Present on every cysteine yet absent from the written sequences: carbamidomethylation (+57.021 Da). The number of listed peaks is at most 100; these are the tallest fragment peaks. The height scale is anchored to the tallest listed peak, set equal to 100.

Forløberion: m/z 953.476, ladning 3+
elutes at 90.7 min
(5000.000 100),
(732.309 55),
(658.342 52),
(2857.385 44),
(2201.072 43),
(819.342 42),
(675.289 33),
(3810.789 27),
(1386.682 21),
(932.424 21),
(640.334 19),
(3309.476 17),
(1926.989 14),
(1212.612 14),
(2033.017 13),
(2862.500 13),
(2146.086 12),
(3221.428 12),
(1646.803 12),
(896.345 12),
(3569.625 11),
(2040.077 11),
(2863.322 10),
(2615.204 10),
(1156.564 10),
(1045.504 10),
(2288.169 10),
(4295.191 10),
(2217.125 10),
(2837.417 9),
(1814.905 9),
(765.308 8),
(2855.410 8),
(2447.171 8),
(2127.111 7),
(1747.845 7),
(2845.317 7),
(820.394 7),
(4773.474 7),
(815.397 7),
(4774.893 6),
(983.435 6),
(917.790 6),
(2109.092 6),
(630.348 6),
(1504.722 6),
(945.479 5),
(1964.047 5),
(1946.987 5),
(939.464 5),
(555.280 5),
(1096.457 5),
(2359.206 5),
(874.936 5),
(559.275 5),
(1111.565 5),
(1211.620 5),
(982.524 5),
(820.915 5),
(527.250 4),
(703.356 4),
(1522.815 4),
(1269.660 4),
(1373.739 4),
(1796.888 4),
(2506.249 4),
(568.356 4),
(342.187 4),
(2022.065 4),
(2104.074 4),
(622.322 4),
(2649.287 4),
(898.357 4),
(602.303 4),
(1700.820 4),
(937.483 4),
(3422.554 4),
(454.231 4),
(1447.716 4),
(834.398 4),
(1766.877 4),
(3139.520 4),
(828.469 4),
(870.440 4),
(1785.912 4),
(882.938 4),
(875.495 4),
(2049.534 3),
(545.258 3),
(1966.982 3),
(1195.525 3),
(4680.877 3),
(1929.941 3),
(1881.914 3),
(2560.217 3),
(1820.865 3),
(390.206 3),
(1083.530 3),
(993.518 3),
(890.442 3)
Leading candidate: VQESTLPNIETPYPMLILSGPEGCGR
Est. probability: 0.90
Formula: C124H200N32O41S2
Calculated monoisotopic mass: 2857.3990 Da
Share of listed intensity explained: 43%
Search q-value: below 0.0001
Order taken from the database: V1-T5, P7-I9, P12-Y13, P14-M15, P21-R26
Ion assignments:
y6	675.289
y7 +G	732.309
y8 +S	819.342
y9 +L	932.424
y10 +I	1045.504
y13 +PML	1386.682
y15 +PY	1646.803
y16 +T	1747.845
y20	2201.072
b5	545.258
b6 +L	658.342
b9 +PNI	982.524
b10 +E	1111.565
b11 +T	1212.612
b15	1700.820
b17 +LI	1926.989
b18 +L	2040.077
b19 +S	2127.111
y15-NH3 2+	815.397
b5-H2O	527.250
b6-H2O	640.334
b16-NH3	1796.888
b18-H2O	2022.065
b19-H2O	2109.092
a6	630.348
int(PML)	342.187
int(PNIE)	454.231
int(PNIET)	555.280
int(PMLIL)	568.356
int(PYPML)	602.303
Looks chimeric with: TYSFAAAISSNDEKPNWNELFILAR [z=3] - y17 2033.017, y18 2146.086, y19 2217.125, y20 2288.169, y21 2359.206

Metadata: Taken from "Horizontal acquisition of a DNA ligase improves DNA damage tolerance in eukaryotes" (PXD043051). The sample analysed here came from Adineta vaga. Sample details: material: whole animal soluble protein extract. The peptides result from digestion with trypsin. MS/MS acquired on timsTOF Pro.